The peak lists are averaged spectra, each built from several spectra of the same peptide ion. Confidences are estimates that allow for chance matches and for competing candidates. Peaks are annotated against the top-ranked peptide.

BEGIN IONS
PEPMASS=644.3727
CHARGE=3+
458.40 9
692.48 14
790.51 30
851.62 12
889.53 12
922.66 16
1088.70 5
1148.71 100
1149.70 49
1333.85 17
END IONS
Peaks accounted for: 458.40 is y4, 851.62 is y7, 922.66 is y8, 1148.71 is y10, 1333.85 is y12, 1149.70 is y10 iso1
Call: SVANIIGKPEAYVMVVLK 90%
Modified residues: none
Molecular formula: C89H151N21O24S
Calculated mass: 1930.0962 Da
Backbone bonds with an ion: 5 of 17
Order not shown by the fragments: S1-I6, G7-K8, P9-E10, Y12-M14, V15-K18

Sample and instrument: The sample was taken from Zea mays. MS2 fragmentation method: HCD. Low-resolution MS/MS; allow 0.5 m/z on fragment masses.